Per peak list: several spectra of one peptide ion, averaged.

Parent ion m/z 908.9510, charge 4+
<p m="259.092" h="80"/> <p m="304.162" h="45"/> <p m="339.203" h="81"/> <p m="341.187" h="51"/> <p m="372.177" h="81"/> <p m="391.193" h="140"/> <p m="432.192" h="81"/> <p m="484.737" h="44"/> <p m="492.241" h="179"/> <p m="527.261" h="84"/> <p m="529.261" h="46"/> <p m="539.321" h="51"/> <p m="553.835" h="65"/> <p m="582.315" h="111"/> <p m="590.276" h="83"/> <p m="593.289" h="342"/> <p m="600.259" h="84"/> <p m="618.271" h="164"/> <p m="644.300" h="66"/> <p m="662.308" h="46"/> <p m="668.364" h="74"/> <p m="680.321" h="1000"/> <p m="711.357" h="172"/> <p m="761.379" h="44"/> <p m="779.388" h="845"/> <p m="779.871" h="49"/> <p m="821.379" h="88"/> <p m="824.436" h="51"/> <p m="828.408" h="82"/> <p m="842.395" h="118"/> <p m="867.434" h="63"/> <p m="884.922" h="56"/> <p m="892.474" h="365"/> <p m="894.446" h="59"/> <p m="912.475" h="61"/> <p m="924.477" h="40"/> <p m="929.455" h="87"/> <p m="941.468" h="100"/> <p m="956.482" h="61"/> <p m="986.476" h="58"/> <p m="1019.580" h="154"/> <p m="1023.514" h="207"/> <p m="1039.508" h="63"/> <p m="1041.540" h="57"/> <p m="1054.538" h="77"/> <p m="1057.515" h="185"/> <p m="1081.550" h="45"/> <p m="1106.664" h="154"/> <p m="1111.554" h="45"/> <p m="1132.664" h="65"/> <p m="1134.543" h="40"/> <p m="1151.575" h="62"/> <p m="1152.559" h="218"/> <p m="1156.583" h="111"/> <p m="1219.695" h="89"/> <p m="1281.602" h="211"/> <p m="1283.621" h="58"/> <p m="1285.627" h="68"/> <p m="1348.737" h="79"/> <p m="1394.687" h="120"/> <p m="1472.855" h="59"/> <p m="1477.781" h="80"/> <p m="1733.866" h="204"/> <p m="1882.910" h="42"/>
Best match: TLGC[+57.0215]WPLTGAVESNAQTLPEIIEEMLVSTTSER
Probability correct: 0.99
Elemental formula: C156H254N40O55S2 | Calculated monoisotopic mass: 3631.7750 Da | Bond coverage: 20 of 32 | Taxon: Escherichia coli
Annotated peaks:
<p m="259.092" h="80"/> [int. EE] <p m="304.162" h="45"/> [y2] <p m="339.203" h="81"/> [unassigned] <p m="341.187" h="51"/> [unassigned] <p m="372.177" h="81"/> [int. IEE] <p m="391.193" h="140"/> [y3] <p m="432.192" h="81"/> [b4] <p m="484.737" h="44"/> [unassigned] <p m="492.241" h="179"/> [y4] <p m="527.261" h="84"/> [unassigned] <p m="529.261" h="46"/> [unassigned] <p m="539.321" h="51"/> [int. PLTGAV] <p m="553.835" h="65"/> [unassigned] <p m="582.315" h="111"/> [int. PEIIE] <p m="590.276" h="83"/> [a5] <p m="593.289" h="342"/> [y5] <p m="600.259" h="84"/> [b5-18] <p m="618.271" h="164"/> [b5] <p m="644.300" h="66"/> [unassigned] <p m="662.308" h="46"/> [y6-18] <p m="668.364" h="74"/> [unassigned] <p m="680.321" h="1000"/> [y6] <p m="711.357" h="172"/> [int. PEIIEE] <p m="761.379" h="44"/> [y7-18] <p m="779.388" h="845"/> [y7] <p m="779.871" h="49"/> [unassigned] <p m="821.379" h="88"/> [unassigned] <p m="824.436" h="51"/> [unassigned] <p m="828.408" h="82"/> [b7] <p m="842.395" h="118"/> [unassigned] <p m="867.434" h="63"/> [y15^2] <p m="884.922" h="56"/> [unassigned] <p m="892.474" h="365"/> [y8] <p m="894.446" h="59"/> [unassigned] <p m="912.475" h="61"/> [unassigned] <p m="924.477" h="40"/> [unassigned] <p m="929.455" h="87"/> [b8] <p m="941.468" h="100"/> [unassigned] <p m="956.482" h="61"/> [unassigned] <p m="986.476" h="58"/> [b9] <p m="1019.580" h="154"/> [unassigned] <p m="1023.514" h="207"/> [y9] <p m="1039.508" h="63"/> [b10-18] <p m="1041.540" h="57"/> [unassigned] <p m="1054.538" h="77"/> [unassigned] <p m="1057.515" h="185"/> [b10] <p m="1081.550" h="45"/> [unassigned] <p m="1106.664" h="154"/> [unassigned] <p m="1111.554" h="45"/> [unassigned] <p m="1132.664" h="65"/> [unassigned] <p m="1134.543" h="40"/> [y10-18] <p m="1151.575" h="62"/> [unassigned] <p m="1152.559" h="218"/> [y10] <p m="1156.583" h="111"/> [b11] <p m="1219.695" h="89"/> [unassigned] <p m="1281.602" h="211"/> [y11] <p m="1283.621" h="58"/> [unassigned] <p m="1285.627" h="68"/> [b12] <p m="1348.737" h="79"/> [unassigned] <p m="1394.687" h="120"/> [y12] <p m="1472.855" h="59"/> [unassigned] <p m="1477.781" h="80"/> [unassigned] <p m="1733.866" h="204"/> [y15] <p m="1882.910" h="42"/> [b18-17]

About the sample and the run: The sample derives from Escherichia coli. Peptides were fragmented with HCD.